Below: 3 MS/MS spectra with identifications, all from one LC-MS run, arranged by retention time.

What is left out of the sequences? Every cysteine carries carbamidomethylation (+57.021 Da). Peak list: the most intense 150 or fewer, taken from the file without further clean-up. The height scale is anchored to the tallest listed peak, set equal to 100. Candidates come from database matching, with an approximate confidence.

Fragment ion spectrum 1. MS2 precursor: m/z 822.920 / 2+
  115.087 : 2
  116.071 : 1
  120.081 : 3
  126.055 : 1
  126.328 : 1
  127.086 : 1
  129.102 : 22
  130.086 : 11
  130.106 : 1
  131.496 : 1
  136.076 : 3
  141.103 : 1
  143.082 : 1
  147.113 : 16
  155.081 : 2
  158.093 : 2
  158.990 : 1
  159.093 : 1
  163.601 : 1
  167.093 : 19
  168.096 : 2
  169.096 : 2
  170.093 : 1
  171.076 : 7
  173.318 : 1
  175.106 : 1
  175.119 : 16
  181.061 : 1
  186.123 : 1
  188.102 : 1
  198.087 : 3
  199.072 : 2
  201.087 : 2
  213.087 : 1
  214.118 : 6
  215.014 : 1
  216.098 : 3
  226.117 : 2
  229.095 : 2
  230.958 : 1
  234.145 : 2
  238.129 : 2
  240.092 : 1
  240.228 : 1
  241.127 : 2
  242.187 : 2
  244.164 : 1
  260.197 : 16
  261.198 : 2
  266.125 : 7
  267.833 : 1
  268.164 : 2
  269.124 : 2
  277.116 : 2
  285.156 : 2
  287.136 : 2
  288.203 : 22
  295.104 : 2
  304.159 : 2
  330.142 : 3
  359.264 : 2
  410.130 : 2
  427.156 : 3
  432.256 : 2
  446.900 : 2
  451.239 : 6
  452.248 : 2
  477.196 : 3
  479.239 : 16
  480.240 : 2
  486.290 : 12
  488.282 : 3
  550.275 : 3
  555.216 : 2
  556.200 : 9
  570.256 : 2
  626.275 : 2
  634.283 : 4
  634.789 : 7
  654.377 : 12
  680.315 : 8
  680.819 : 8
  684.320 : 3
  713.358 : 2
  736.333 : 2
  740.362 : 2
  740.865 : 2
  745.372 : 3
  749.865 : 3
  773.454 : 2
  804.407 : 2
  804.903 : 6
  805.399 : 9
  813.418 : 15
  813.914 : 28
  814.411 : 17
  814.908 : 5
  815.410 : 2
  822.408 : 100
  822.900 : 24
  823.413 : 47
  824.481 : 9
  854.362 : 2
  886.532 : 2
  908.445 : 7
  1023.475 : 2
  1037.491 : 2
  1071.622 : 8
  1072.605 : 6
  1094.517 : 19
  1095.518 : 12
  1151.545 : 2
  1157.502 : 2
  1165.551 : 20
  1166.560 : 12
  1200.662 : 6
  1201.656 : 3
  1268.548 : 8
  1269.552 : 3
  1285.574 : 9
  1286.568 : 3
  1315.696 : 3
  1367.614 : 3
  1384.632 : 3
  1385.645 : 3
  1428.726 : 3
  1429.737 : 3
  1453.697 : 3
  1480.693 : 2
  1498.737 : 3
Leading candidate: QSNNEANLREEVLK picked at isotope +1
Probability correct: 90%
Cleavages seen: 9 of 13
What each peak is: y1-H2O (129.102), y1-NH3 (130.086), y1-H2O isotope (130.106), y1 (147.113), a2 (188.102), b2-H2O (198.087), b2-NH3 (199.072), b2 (216.098), y2-H2O (242.187), y2 (260.197), y2 isotope (261.198), b3 (330.142), y3 (359.264), b4-NH3 (427.156), b5-H2O (555.216), b5-NH3 (556.200), b10-NH3++ (570.256), b11-H2O++ (634.283), b11-NH3++ (634.789), b12-NH3++ (684.320), b13-H2O++ (740.362), b13-H2O++ isotope (740.865), y13-NH3++ (749.865), y6 (773.454), parent-H2O++ (813.418), parent-NH3++ (813.914), parent-NH3++ isotope (814.411), parent-NH3++ 2nd isotope (814.908), parent-NH3++ 3rd isotope (815.410), b8-NH3 (854.362), y7 (886.532), y9 (1071.622), y10 (1200.662), y10 isotope (1201.656), b11-NH3 (1268.548), b11-NH3 isotope (1269.552), b11 (1285.574), b11 isotope (1286.568), b12-NH3 (1367.614), b12 (1384.632), b12 isotope (1385.645), y12 (1428.726), y12 isotope (1429.737), b13-NH3 (1480.693), y13-NH3 (1498.737)

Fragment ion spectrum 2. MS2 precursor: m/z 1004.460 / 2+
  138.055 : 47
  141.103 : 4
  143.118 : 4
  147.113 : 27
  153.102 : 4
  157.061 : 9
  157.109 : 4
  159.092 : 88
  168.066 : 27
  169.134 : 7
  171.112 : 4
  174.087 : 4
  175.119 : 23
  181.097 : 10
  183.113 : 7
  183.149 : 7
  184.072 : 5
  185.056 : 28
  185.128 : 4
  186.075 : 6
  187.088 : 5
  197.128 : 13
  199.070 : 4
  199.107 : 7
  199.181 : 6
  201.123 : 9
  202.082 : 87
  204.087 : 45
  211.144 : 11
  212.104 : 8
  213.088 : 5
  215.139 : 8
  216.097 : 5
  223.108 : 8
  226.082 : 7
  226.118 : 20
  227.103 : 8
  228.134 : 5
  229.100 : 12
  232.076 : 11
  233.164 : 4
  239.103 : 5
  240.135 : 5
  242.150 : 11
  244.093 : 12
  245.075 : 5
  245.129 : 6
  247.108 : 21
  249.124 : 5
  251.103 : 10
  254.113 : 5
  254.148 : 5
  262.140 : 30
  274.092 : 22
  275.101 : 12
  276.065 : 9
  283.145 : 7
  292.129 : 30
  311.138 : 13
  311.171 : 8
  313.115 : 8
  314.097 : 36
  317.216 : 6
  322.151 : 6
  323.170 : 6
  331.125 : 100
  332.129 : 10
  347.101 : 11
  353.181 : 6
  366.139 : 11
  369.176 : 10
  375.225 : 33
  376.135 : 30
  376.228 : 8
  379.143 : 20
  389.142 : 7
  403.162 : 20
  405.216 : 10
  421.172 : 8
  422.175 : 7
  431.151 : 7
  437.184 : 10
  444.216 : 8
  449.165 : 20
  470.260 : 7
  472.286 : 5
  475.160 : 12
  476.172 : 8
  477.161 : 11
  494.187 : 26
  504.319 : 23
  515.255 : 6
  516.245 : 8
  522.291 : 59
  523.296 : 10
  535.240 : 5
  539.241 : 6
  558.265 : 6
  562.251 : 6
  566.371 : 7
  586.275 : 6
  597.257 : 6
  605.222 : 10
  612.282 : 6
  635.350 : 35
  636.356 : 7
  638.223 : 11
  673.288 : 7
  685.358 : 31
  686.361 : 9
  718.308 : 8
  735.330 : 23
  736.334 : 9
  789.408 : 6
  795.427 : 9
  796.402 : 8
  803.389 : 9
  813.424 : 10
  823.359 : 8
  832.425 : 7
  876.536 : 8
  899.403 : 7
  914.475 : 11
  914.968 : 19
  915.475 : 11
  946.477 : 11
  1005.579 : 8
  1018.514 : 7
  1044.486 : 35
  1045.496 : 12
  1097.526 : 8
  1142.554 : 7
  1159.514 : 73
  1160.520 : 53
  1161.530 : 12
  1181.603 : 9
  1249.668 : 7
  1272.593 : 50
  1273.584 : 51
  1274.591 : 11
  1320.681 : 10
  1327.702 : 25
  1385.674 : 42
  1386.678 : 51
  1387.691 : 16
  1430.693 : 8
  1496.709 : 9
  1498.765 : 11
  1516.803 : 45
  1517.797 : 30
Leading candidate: SNEYQLIDCAQYFLDK picked at isotope +1
Probability correct: 90%
Cleavages seen: 13 of 15
What each peak is: y1 (147.113), a2 (174.087), b2-H2O (184.072), b2-NH3 (185.056), b2 (202.082), y2 (262.140), b3-H2O (313.115), b3-NH3 (314.097), b3 (331.125), b3 isotope (332.129), int. DCA (347.101), y3 (375.225), y3 isotope (376.228), int. EYQ-H2O (403.162), int. YQL (405.216), int. EYQ (421.172), int. QLID (470.260), int. DCAQ (475.160), b4-H2O (476.172), b4-NH3 (477.161), b4 (494.187), y4 (522.291), y4 isotope (523.296), b5-NH3 (605.222), y5 (685.358), y5 isotope (686.361), b6-NH3 (718.308), b6 (735.330), b6 isotope (736.334), y6 (813.424), y8 (1044.486), y8 isotope (1045.496), y9 (1159.514), y9 isotope (1160.520), y9 2nd isotope (1161.530), y10 (1272.593), y11 (1385.674), y11 isotope (1386.678), y11 2nd isotope (1387.691), y12-NH3 (1496.709)

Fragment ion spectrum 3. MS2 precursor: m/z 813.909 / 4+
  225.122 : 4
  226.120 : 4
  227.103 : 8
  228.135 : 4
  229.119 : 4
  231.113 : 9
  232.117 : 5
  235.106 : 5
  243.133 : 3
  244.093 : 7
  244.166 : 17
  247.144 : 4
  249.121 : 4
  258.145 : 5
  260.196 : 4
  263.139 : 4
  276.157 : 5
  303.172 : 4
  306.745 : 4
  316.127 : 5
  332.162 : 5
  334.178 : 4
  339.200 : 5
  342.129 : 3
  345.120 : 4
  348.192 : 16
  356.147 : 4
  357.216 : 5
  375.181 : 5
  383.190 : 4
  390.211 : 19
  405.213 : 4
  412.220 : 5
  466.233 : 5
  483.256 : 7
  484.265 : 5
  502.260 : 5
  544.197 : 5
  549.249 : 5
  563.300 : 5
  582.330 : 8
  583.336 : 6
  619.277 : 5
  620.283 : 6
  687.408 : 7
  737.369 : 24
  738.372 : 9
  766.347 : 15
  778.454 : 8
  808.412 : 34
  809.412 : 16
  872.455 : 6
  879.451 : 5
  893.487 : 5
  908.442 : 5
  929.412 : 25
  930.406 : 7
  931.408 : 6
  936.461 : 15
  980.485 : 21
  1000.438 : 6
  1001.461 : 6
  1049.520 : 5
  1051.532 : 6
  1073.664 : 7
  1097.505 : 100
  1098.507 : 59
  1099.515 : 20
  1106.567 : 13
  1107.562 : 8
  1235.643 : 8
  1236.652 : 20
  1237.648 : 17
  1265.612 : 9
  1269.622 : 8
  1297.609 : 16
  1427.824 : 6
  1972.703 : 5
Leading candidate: [Acetyl]-M[Oxidation]KEIAEAYLGGKVHSAVITVPAYFNDSQR
Probability correct: 90%
Cleavages seen: 9 of 28
What each peak is: int. LGG (228.135), int. SAV (258.145), y2 (303.172), int. PAY (332.162), int. YLG (334.178), int. AYL (348.192), b3-CH4SO (383.190), y3 (390.211), int. AYLG (405.213), y9++ (549.249), y5 (619.277), y6 (766.347), b16++ (872.455), y7 (929.412), y8 (1000.438), y9 (1097.505), y9 isotope (1098.507), y9 2nd isotope (1099.515), b23-NH3++ (1235.643), y11 (1297.609)

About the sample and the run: The sample originates from Homo sapiens. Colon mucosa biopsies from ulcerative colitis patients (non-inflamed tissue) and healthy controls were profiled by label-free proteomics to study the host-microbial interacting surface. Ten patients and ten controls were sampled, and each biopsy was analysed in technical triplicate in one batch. Sample details: material: colon mucosa biopsy (sigmoid); clinical group: healthy control; method: nanoLC C18, Q Exactive Plus, positive DDA, label-free. For digestion, trypsin was used. Ion dissociation was performed by HCD.